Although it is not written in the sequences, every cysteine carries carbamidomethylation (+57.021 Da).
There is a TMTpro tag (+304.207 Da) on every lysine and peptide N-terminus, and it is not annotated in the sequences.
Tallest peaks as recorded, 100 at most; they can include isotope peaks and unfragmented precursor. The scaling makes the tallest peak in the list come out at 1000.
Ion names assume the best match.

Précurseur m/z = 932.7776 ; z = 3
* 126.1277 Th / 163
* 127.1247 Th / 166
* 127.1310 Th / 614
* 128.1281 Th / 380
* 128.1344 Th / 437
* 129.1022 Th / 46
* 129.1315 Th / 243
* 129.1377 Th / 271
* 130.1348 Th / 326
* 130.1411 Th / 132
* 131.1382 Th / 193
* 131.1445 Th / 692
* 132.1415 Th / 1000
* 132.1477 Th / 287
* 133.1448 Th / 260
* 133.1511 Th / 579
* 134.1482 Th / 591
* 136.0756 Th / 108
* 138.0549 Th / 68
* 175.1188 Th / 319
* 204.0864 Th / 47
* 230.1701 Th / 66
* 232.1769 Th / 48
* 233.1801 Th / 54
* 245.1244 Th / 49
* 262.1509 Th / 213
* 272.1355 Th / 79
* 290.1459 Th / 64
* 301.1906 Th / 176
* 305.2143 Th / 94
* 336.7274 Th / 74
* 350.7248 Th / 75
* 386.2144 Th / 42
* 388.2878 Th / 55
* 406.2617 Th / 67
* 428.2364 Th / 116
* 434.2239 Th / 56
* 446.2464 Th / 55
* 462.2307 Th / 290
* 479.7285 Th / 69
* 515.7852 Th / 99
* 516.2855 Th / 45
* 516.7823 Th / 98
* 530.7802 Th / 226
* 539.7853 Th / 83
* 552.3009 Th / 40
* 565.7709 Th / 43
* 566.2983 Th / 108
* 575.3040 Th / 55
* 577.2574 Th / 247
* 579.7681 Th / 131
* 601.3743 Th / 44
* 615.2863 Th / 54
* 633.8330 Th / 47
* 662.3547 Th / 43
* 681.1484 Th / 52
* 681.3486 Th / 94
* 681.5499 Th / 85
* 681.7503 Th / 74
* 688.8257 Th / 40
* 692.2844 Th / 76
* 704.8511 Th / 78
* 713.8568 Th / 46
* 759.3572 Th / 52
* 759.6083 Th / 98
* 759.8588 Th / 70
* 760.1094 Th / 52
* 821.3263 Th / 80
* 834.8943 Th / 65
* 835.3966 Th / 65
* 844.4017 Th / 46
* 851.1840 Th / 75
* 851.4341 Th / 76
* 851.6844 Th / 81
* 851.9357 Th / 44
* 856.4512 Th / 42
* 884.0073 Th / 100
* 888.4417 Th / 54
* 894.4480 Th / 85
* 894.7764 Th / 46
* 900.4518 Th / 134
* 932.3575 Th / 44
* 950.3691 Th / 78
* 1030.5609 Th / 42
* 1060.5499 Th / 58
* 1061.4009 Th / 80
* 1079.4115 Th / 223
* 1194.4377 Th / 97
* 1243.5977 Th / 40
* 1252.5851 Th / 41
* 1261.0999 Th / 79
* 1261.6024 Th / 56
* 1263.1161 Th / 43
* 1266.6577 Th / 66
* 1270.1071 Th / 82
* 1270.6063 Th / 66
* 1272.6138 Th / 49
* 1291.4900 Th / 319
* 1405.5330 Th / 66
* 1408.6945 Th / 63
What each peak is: {"175.1188": "y1 +R", "290.1459": "y2 +D", "446.2464": "y3 +R", "1030.5609": "y9", "515.7852": "y9++", "406.2617": "b1 +T", "272.1355": "y2-H2O", "428.2364": "y3-H2O", "1243.5977": "y11-NH3", "662.3547": "b7-H3PO4++", "759.8588": "b8-H2O++", "834.8943": "b10-H3PO4++", "305.2143": "cleaved tag", "126.1277": "tag reporter", "127.1247": "tag reporter", "127.1310": "tag reporter", "128.1281": "tag reporter", "128.1344": "tag reporter", "129.1315": "tag reporter", "129.1377": "tag reporter", "130.1348": "tag reporter", "130.1411": "tag reporter", "131.1382": "tag reporter", "131.1445": "tag reporter", "132.1415": "tag reporter", "132.1477": "tag reporter", "133.1448": "tag reporter", "133.1511": "tag reporter", "134.1482": "tag reporter", "516.2855": "y9++ isotope", "835.3966": "b10-H3PO4++ isotope"}
Interpretation: TAKDS(ph)DDDDDVAVTVDRDR 85%; else T(ph)AKDSDDDDDVAVTVDRDR 10%
PTMs: phosphorylation on S5 | Formula: C98[13C]14H185N28[15N]4O48P | Mass error: +0.1 ppm | Share of listed intensity explained: 57% | Bonds covered: 5 of 18 | Protein match: Syntaxin-1A (STX1A, Q16623) | Position in protein: 10-28 | Protein's organism: Homo sapiens | Observed mass: 2795.311 Da

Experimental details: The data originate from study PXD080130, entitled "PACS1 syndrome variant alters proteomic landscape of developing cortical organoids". This one is from Homo sapiens. Sample conditions: material: cortical organoids. The proteins had been digested by trypsin. MS2 spectra: HCD, acquired on Orbitrap Fusion Lumos.